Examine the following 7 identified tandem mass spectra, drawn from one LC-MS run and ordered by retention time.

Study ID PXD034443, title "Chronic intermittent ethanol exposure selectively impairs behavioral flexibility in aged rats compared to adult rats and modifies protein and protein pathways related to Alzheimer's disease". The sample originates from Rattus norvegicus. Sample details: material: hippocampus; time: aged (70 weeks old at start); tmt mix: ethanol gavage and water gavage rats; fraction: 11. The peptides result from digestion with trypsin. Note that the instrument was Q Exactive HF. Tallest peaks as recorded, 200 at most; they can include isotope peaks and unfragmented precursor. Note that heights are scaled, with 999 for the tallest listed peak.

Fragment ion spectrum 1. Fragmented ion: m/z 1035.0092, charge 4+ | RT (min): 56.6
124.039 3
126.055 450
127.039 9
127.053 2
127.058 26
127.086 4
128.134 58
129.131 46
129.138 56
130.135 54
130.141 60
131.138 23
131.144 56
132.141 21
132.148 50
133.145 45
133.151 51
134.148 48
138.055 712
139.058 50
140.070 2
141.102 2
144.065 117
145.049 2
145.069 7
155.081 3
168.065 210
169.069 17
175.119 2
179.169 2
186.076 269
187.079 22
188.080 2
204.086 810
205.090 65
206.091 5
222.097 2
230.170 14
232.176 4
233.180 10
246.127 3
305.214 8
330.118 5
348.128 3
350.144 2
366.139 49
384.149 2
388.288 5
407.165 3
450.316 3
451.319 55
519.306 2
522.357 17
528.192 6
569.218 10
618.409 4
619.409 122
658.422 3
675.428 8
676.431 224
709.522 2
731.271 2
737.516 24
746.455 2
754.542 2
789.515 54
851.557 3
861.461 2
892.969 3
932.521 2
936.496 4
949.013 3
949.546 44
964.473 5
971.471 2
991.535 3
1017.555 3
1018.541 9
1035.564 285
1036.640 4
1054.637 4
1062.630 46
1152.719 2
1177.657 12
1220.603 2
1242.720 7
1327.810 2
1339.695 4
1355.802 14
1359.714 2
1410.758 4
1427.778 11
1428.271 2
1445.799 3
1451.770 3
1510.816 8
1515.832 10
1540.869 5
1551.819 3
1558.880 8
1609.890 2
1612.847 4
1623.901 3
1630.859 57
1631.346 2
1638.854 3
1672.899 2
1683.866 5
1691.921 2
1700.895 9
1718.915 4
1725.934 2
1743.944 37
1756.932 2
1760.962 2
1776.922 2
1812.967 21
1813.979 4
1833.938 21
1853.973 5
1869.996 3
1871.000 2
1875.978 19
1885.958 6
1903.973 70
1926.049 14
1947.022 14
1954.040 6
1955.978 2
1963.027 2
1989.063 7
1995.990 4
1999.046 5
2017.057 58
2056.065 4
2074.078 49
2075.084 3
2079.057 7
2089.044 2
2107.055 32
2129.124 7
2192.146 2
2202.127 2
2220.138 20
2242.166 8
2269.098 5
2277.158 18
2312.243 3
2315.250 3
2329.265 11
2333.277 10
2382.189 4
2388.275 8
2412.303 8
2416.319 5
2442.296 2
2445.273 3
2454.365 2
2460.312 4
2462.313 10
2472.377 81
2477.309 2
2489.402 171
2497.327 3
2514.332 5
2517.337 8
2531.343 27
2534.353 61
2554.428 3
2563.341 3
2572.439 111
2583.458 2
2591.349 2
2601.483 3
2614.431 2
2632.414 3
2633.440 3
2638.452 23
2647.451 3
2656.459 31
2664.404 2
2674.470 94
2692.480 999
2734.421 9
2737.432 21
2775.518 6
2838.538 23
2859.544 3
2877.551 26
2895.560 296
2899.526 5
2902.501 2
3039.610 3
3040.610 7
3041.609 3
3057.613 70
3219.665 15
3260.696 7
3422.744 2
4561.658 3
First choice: (+304.21)-K(+304.21)N(+1647.61)STLC(+57.02)DLC(+57.02)IGPAK(+304.21) (prob. 90%)
Monoisotopic mass: 4136.0096 Da | Observed mass: 4136.008 Da | Order taken from the database: N2-C6
Assignments: y1 = 451.319 | y2 = 522.357 | y3 = 619.409 | y4 = 676.431 | y5 = 789.515 | y6 = 949.546 | y7 = 1062.630 | y8 = 1177.657 | b1 = 737.516 | b7 = 1427.778 | y4-H2O = 658.422 | ox HexNAc fragment = 138.055 | ox HexNAc fragment = 144.065 | ox HexNAc-2H2O = 168.065 | ox HexNAc-H2O = 186.076 | ox HexNAc = 204.086 | ox HexHexNAc = 366.139 | Y0 = 2489.402 | Y1 = 2692.480 | Y1+Fuc = 2838.538 | Y2 = 2895.560 | Y3 = 3057.613 | Y4 = 3219.665 | int GP-CO = 127.086 | int GP = 155.081 | cleaved tag = 305.214 | reporter ion = 128.134 | reporter ion = 129.131 | reporter ion = 129.138 | reporter ion = 130.135 | reporter ion = 130.141 | reporter ion = 131.138 | reporter ion = 131.144 | reporter ion = 132.141 | reporter ion = 132.148 | reporter ion = 133.145 | reporter ion = 133.151 | reporter ion = 134.148 | ox HexNAc fragment iso1 = 139.058 | ox HexNAc fragment iso1 = 145.069 | ox HexNAc-2H2O iso1 = 169.069 | ox HexNAc-H2O iso1 = 187.079 | ox HexNAc-H2O iso2 = 188.080 | ox HexNAc iso1 = 205.090 | ox HexNAc iso2 = 206.091

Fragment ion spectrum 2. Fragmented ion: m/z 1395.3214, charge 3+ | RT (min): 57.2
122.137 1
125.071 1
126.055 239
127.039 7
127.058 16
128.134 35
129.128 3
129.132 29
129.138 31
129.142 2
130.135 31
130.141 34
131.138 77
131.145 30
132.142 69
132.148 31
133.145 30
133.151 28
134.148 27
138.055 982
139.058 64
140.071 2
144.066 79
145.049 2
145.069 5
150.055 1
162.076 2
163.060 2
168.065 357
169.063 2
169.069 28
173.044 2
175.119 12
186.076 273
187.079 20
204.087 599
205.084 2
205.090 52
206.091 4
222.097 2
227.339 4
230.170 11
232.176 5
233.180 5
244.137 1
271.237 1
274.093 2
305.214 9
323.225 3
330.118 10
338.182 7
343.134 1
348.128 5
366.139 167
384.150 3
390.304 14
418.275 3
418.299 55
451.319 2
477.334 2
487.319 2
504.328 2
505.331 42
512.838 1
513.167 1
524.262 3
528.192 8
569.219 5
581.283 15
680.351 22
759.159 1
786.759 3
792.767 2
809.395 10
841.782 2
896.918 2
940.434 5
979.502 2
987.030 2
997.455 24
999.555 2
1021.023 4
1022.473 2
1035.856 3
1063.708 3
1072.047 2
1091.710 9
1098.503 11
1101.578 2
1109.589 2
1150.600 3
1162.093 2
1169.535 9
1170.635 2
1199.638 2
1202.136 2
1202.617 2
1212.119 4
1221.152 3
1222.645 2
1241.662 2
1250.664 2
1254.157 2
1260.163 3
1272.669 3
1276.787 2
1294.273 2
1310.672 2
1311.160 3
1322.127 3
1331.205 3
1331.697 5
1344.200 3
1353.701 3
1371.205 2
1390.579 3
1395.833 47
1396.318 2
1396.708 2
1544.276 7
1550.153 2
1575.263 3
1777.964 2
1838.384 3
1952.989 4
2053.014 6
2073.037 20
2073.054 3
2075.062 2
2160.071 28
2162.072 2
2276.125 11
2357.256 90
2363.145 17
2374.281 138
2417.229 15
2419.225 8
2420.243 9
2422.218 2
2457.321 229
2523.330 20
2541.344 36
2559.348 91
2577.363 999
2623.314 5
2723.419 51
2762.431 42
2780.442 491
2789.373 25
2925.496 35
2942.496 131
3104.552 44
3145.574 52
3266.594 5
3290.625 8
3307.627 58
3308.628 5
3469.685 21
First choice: (+304.21)-ISPGK(+304.21)N(+1809.67)ATGMEVGWYR (prob. 90%)
Monoisotopic mass: 4182.9421 Da | Observed mass: 4182.942 Da | Order taken from the database: P3-A7, G9-M10, G13-Y15
Assignments: y1 = 175.119 | y4 = 581.283 | y5 = 680.351 | y6 = 809.395 | y8 = 997.455 | y9 = 1098.503 | b1 = 418.299 | b2 = 505.331 | a1 = 390.304 | ox HexNAc fragment = 138.055 | ox HexNAc fragment = 144.066 | ox HexNAc-2H2O = 168.065 | ox HexNAc-H2O = 186.076 | ox HexNAc = 204.087 | ox HexHexNAc = 366.139 | Y0 = 2374.281 | Y1 = 2577.363 | Y1+Fuc = 2723.419 | Y2 = 2780.442 | Y3 = 2942.496 | Y4 = 3104.552 | cleaved tag = 305.214 | reporter ion = 128.134 | reporter ion = 129.128 | reporter ion = 129.132 | reporter ion = 129.138 | reporter ion = 129.142 | reporter ion = 130.135 | reporter ion = 130.141 | reporter ion = 131.138 | reporter ion = 131.145 | reporter ion = 132.142 | reporter ion = 132.148 | reporter ion = 133.145 | reporter ion = 133.151 | reporter ion = 134.148 | ox HexNAc fragment iso1 = 139.058 | ox HexNAc fragment iso1 = 145.069 | ox HexNAc-2H2O iso1 = 169.069 | ox HexNAc-H2O iso1 = 187.079 | ox HexNAc iso1 = 205.090 | ox HexNAc iso2 = 206.091

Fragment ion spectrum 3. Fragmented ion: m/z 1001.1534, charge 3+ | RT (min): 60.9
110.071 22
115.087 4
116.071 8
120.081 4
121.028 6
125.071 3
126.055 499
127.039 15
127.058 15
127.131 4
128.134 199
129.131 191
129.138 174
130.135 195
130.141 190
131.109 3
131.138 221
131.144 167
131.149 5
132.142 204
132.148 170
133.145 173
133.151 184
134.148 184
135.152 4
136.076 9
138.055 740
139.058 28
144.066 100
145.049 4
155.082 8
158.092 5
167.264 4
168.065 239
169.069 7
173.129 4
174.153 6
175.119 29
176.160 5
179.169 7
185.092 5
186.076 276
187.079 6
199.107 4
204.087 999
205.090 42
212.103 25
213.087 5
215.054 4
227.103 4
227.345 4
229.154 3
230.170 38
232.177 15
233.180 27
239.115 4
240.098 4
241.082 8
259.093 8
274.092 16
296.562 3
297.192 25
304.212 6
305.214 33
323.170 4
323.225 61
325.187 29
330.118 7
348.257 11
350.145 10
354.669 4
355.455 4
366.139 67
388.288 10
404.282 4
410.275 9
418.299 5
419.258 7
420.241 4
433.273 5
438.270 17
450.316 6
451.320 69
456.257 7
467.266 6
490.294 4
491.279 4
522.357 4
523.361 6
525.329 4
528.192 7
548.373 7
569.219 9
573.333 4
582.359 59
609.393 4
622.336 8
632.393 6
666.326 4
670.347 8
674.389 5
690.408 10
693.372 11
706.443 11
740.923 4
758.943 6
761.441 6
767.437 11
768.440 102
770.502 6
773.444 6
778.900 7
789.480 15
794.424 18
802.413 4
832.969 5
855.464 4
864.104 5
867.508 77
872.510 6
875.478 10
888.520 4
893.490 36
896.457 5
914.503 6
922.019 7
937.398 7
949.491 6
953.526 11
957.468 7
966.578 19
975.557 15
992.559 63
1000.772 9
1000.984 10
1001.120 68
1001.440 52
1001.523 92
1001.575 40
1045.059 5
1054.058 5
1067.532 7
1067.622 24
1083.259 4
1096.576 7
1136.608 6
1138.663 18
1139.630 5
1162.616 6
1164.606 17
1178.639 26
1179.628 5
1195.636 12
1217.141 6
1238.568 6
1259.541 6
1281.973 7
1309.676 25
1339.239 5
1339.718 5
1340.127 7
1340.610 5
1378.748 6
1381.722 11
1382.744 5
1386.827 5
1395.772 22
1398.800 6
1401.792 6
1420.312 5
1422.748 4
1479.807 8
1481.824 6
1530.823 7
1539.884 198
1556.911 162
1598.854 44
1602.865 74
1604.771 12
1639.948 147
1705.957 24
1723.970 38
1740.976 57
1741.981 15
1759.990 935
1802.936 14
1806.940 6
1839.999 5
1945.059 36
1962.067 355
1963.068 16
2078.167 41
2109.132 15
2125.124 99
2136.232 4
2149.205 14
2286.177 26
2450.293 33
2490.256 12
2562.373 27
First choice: (+304.21)-N(+1444.53)ATVVWMK(+304.21) (prob. 90%)
Monoisotopic mass: 3000.4380 Da | Observed mass: 3000.438 Da | Order taken from the database: none
Assignments: y1 = 451.320 | y2 = 582.359 | y3 = 768.440 | y4 = 867.508 | y5 = 966.578 | y6 = 1067.622 | y7 = 1138.663 | b4 = 690.408 | b5 = 789.480 | b6 = 975.557 | ox HexNAc fragment = 138.055 | ox HexNAc fragment = 144.066 | ox HexNAc-2H2O = 168.065 | ox HexNAc-H2O = 186.076 | ox HexNAc = 204.087 | ox HexHexNAc = 366.139 | Y1+Fuc++ = 953.526 | Y0 = 1556.911 | Y1 = 1759.990 | Y2+Fuc = 2109.132 | Y3 = 2125.124 | cleaved tag = 305.214 | reporter ion = 127.131 | reporter ion = 128.134 | reporter ion = 129.131 | reporter ion = 129.138 | reporter ion = 130.135 | reporter ion = 130.141 | reporter ion = 131.138 | reporter ion = 131.144 | reporter ion = 131.149 | reporter ion = 132.142 | reporter ion = 132.148 | reporter ion = 133.145 | reporter ion = 133.151 | reporter ion = 134.148 | reporter ion = 135.152 | ox HexNAc fragment iso1 = 139.058 | ox HexNAc-2H2O iso1 = 169.069 | ox HexNAc-H2O iso1 = 187.079 | ox HexNAc iso1 = 205.090

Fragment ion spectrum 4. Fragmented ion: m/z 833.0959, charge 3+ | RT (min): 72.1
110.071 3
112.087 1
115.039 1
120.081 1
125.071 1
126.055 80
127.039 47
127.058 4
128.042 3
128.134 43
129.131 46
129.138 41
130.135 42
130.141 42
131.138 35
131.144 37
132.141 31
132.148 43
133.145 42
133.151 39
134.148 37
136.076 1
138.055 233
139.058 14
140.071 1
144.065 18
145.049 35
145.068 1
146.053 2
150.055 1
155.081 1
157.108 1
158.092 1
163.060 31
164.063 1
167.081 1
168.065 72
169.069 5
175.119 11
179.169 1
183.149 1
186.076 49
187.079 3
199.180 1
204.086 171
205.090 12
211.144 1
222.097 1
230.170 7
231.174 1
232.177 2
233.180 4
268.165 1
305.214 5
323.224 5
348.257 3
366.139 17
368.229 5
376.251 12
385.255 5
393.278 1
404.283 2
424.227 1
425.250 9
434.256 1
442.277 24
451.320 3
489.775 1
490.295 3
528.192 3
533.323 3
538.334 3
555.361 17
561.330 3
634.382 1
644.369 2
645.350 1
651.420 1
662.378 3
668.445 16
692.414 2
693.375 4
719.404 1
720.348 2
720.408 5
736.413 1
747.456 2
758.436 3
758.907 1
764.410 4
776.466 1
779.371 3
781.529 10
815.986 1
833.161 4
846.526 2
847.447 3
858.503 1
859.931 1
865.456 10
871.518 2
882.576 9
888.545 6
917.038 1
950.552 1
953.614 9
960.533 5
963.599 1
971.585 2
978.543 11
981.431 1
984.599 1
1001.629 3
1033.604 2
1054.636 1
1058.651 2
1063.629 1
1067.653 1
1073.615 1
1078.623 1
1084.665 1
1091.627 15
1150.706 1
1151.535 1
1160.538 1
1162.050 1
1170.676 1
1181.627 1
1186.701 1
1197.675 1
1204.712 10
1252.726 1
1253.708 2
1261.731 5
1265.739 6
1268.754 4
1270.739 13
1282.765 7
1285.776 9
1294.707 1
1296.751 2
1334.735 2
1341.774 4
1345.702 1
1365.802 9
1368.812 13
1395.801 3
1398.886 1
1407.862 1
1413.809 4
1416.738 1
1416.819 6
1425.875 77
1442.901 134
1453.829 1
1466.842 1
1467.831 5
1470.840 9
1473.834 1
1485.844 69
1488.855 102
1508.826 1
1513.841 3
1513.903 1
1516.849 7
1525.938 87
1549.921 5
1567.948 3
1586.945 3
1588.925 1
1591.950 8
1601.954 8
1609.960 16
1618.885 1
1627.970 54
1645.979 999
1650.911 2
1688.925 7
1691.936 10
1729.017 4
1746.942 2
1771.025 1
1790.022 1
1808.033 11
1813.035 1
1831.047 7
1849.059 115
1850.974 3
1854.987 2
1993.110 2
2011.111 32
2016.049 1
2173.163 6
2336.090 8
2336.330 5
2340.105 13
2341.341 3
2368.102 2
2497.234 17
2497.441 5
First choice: (+304.21)-AN(+1054.37)ATLLLGPLR (prob. 90%)
Monoisotopic mass: 2496.2642 Da | Observed mass: 2496.266 Da | Order taken from the database: N2-L5, G8-L10
Assignments: y1 = 175.119 | y4 = 442.277 | y5 = 555.361 | y6 = 668.445 | b1 = 376.251 | y1-H2O = 157.108 | ox HexNAc fragment = 138.055 | ox HexNAc fragment = 144.065 | ox HexNAc-2H2O = 168.065 | ox HexNAc-H2O = 186.076 | ox HexNAc = 204.086 | ox HexHexNAc = 366.139 | Y0 = 1442.901 | Y1 = 1645.979 | Y2 = 1849.059 | Y3 = 2011.111 | int GP = 155.081 | int PL-CO = 183.149 | int PL = 211.144 | int LGP = 268.165 | imm. R-NH3 = 112.087 | cleaved tag = 305.214 | reporter ion = 128.134 | reporter ion = 129.131 | reporter ion = 129.138 | reporter ion = 130.135 | reporter ion = 130.141 | reporter ion = 131.138 | reporter ion = 131.144 | reporter ion = 132.141 | reporter ion = 132.148 | reporter ion = 133.145 | reporter ion = 133.151 | reporter ion = 134.148 | ox HexNAc fragment iso1 = 139.058 | ox HexNAc fragment iso1 = 145.068 | ox HexNAc-2H2O iso1 = 169.069 | ox HexNAc-H2O iso1 = 187.079 | ox HexNAc iso1 = 205.090

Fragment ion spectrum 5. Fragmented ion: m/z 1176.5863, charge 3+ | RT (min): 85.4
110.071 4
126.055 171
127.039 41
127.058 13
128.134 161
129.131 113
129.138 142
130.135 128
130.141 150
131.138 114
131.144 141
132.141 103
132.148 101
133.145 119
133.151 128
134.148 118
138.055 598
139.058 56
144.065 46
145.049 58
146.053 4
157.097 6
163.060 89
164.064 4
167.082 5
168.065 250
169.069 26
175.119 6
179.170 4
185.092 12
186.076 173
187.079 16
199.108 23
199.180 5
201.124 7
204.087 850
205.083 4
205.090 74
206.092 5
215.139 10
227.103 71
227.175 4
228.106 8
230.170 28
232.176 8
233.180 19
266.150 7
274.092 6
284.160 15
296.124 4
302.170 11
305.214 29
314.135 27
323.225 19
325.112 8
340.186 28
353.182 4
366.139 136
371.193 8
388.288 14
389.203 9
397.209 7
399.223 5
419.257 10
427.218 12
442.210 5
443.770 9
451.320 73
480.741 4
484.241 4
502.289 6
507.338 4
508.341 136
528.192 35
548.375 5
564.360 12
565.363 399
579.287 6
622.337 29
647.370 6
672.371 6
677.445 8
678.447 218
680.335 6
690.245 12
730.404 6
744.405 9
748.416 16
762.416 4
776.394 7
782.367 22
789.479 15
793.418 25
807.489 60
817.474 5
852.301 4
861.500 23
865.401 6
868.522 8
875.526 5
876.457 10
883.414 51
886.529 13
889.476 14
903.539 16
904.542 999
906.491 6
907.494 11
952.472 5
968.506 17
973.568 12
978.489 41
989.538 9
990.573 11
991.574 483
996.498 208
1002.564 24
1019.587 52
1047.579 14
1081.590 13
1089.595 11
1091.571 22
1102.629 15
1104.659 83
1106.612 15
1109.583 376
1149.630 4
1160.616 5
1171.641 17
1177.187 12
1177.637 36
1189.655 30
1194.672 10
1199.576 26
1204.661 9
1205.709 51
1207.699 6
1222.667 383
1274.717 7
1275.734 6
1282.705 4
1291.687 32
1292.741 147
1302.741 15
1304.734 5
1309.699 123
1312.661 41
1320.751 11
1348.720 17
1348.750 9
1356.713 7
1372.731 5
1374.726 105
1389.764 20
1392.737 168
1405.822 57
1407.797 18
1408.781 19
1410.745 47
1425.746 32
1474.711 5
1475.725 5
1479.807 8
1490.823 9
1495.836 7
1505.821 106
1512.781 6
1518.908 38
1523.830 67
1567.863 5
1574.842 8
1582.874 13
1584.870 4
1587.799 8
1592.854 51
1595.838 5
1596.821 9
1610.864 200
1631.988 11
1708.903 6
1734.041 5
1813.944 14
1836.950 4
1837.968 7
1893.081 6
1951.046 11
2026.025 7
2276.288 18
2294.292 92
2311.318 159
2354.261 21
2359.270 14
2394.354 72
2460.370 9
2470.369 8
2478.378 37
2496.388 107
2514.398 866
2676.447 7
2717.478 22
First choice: (+304.21)-N(+1216.42)C(+57.02)TLLLSTLSPELGGK(+304.21) (prob. 90%)
Monoisotopic mass: 3526.7343 Da | Observed mass: 3526.737 Da | Order taken from the database: C2-T3
Assignments: y1 = 451.320 | y2 = 508.341 | y3 = 565.363 | y4 = 678.447 | y5 = 807.489 | y6 = 904.542 | y7 = 991.574 | y8 = 1104.659 | y9 = 1205.709 | y10 = 1292.741 | y11 = 1405.822 | y12 = 1518.908 | y13 = 1631.988 | b1 = 419.257 | b4 = 793.418 | b6 = 1019.587 | b7 = 1106.612 | b9 = 1320.751 | y5-H2O = 789.479 | y6-H2O = 886.529 | y7-H2O = 973.568 | b5-NH3 = 889.476 | b6-NH3 = 1002.564 | b7-NH3 = 1089.595 | b8-H2O = 1189.655 | b9-H2O = 1302.741 | b10-H2O = 1389.764 | ox HexNAc fragment = 138.055 | ox HexNAc fragment = 144.065 | ox HexNAc-2H2O = 168.065 | ox HexNAc-H2O = 186.076 | ox HexNAc = 204.087 | ox HexHexNAc = 366.139 | ox Hex2HexNAc = 528.192 | Y0 = 2311.318 | Y1 = 2514.398 | Y2 = 2717.478 | int SP-CO = 157.097 | int SP-H2O = 167.082 | int SP = 185.092 | int PE-CO = 199.108 | int LL-CO = 199.180 | int LS = 201.124 | int TL = 215.139 | int PE = 227.103 | int LL = 227.175 | int LST-H2O = 284.160 | int SPE-H2O = 296.124 | int LST = 302.170 | int SPE = 314.135 | int PEL = 340.186 | int STLS = 389.203 | int PELG = 397.209 | int TLSP = 399.223 | int LSPE = 427.218 | cleaved tag = 305.214 | reporter ion = 128.134 | reporter ion = 129.131 | reporter ion = 129.138 | reporter ion = 130.135 | reporter ion = 130.141 | reporter ion = 131.138 | reporter ion = 131.144 | reporter ion = 132.141 | reporter ion = 132.148 | reporter ion = 133.145 | reporter ion = 133.151 | reporter ion = 134.148 | ox HexNAc fragment iso1 = 139.058 | ox HexNAc-2H2O iso1 = 169.069 | ox HexNAc-H2O iso1 = 187.079 | ox HexNAc iso1 = 205.090 | ox HexNAc iso2 = 206.092 | int PE iso1 = 228.106

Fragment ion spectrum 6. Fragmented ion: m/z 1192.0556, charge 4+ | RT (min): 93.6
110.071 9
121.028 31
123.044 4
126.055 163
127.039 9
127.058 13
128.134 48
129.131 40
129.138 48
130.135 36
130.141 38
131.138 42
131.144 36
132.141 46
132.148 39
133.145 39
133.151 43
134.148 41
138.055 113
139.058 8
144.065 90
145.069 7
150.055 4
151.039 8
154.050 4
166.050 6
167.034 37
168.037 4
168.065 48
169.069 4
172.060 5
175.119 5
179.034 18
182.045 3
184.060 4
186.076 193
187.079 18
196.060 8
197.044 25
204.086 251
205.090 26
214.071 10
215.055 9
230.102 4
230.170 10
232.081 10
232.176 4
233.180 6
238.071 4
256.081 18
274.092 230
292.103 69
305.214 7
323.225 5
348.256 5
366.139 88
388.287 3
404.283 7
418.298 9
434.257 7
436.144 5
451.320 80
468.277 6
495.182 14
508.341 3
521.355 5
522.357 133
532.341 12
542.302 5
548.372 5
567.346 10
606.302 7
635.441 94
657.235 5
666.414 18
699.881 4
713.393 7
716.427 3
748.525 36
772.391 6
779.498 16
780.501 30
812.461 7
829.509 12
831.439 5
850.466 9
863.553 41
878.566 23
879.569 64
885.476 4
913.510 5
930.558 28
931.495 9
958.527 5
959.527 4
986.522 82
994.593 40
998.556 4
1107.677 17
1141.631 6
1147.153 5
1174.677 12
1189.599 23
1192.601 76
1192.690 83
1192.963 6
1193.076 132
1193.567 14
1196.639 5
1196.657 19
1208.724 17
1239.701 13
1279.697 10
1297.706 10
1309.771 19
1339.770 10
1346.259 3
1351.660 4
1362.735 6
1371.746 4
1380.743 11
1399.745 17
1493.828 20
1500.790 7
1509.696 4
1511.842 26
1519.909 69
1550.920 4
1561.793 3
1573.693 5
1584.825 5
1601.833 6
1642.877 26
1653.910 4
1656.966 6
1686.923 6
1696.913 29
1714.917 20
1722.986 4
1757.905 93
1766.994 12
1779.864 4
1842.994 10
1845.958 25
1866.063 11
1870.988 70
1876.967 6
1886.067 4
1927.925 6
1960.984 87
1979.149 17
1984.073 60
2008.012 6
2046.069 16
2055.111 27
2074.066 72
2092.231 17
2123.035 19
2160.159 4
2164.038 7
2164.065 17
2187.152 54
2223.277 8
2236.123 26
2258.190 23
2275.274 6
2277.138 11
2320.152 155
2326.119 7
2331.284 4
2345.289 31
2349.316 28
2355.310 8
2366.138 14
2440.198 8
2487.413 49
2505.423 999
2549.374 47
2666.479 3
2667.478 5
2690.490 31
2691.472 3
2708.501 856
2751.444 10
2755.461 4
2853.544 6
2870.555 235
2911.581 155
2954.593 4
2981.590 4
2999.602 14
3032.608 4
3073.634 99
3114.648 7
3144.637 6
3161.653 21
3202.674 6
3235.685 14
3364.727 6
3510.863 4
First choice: (+304.21)-ESVTQHPLTTLMDIIAK(+304.21) and O-linked sugar of composition HexNAc3Hex3NeuAc4 (+2259.778 Da), position not fixed by the fragments (prob. 90%)
Observed mass: 4764.193 Da
Assignments: y1 = 451.320 | y2 = 522.357 | y3 = 635.441 | y4 = 748.525 | y5 = 863.553 | y6 = 994.593 | y7 = 1107.677 | y8 = 1208.724 | y9 = 1309.771 | y11 = 1519.909 | b6 = 986.522 | b8 = 1196.657 | b11 = 1511.842 | b12 = 1642.877 | b13 = 1757.905 | b14 = 1870.988 | b15 = 1984.073 | b16 = 2055.111 | b9-H2O = 1279.697 | b10-H2O = 1380.743 | b11-H2O = 1493.828 | a6 = 958.527 | a14 = 1842.994 | ox HexNAc fragment = 138.055 | ox HexNAc fragment = 144.065 | ox HexNAc-2H2O = 168.065 | ox HexNAc-H2O = 186.076 | ox HexNAc = 204.086 | ox NeuAc-H2O = 274.092 | ox NeuAc = 292.103 | ox HexHexNAc = 366.139 | Y0 = 2505.423 | Y1 = 2708.501 | cleaved tag = 305.214 | reporter ion = 128.134 | reporter ion = 129.131 | reporter ion = 129.138 | reporter ion = 130.135 | reporter ion = 130.141 | reporter ion = 131.138 | reporter ion = 131.144 | reporter ion = 132.141 | reporter ion = 132.148 | reporter ion = 133.145 | reporter ion = 133.151 | reporter ion = 134.148 | ox HexNAc fragment iso1 = 139.058 | ox HexNAc fragment iso1 = 145.069 | ox HexNAc-2H2O iso1 = 169.069 | ox HexNAc-H2O iso1 = 187.079 | ox HexNAc iso1 = 205.090 | a6 iso1 = 959.527

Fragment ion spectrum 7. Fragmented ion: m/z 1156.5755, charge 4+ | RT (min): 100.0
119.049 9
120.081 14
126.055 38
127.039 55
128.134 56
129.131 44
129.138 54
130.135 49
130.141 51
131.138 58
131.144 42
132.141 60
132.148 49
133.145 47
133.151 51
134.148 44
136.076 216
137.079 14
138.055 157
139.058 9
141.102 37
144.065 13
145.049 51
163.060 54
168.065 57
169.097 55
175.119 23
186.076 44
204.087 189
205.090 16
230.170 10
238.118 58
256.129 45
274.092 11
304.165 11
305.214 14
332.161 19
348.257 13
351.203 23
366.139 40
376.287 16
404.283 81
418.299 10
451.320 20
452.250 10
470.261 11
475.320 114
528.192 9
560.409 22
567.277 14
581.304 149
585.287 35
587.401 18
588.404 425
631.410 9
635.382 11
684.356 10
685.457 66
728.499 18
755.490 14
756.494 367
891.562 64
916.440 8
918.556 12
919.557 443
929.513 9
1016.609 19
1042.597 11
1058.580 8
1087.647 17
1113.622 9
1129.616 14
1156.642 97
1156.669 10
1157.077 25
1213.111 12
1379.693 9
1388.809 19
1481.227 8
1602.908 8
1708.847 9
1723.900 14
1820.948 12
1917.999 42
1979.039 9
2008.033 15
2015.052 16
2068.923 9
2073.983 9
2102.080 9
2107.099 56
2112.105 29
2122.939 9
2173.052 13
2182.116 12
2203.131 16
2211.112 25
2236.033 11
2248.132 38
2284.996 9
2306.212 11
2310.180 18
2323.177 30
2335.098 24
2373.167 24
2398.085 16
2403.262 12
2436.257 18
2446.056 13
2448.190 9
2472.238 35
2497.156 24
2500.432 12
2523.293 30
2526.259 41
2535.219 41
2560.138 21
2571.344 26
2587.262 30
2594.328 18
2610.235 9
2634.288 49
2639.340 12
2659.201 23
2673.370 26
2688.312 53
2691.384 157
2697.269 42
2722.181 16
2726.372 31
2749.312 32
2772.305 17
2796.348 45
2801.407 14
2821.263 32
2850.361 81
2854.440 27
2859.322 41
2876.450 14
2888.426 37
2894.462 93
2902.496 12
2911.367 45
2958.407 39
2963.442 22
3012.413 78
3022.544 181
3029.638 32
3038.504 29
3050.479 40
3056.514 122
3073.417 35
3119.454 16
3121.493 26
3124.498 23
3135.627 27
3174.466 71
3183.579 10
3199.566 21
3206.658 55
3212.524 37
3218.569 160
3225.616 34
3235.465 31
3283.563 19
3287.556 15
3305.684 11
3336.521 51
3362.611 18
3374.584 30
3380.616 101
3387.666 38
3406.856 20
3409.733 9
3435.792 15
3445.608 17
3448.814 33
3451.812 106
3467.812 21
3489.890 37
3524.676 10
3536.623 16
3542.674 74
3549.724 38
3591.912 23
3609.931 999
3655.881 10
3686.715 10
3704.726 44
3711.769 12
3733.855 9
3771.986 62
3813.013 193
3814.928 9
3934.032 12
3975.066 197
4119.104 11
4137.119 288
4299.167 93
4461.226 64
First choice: (+304.21)-VALPAYPASLTDVSLVLSELRPN(+1216.42)DSGVYR (prob. 90%)
Monoisotopic mass: 4622.2697 Da | Observed mass: 4622.273 Da | Order taken from the database: A8-T11, D12-D24, S25-Y28
Assignments: y1 = 175.119 | y5 = 581.304 | b1 = 404.283 | b2 = 475.320 | b3 = 588.404 | b4 = 685.457 | b5 = 756.494 | b6 = 919.557 | b7 = 1016.609 | b11 = 1388.809 | a3 = 560.409 | a5 = 728.499 | a6 = 891.562 | ox HexNAc fragment = 138.055 | ox HexNAc-2H2O = 168.065 | ox HexNAc-H2O = 186.076 | ox HexNAc = 204.087 | ox HexHexNAc = 366.139 | Y0 = 3406.856 | Y1 = 3609.931 | Y2 = 3813.013 | Y3 = 3975.066 | Y4 = 4137.119 | Y5 = 4299.167 | int PA-CO = 141.102 | int PA = 169.097 | int PAS-H2O = 238.118 | int PAS = 256.129 | int PAY = 332.161 | int PASLT = 470.261 | int PASLTD = 585.287 | imm. Y = 136.076 | cleaved tag = 305.214 | reporter ion = 128.134 | reporter ion = 129.131 | reporter ion = 129.138 | reporter ion = 130.135 | reporter ion = 130.141 | reporter ion = 131.138 | reporter ion = 131.144 | reporter ion = 132.141 | reporter ion = 132.148 | reporter ion = 133.145 | reporter ion = 133.151 | reporter ion = 134.148 | imm. Y iso1 = 137.079 | ox HexNAc fragment iso1 = 139.058 | ox HexNAc iso1 = 205.090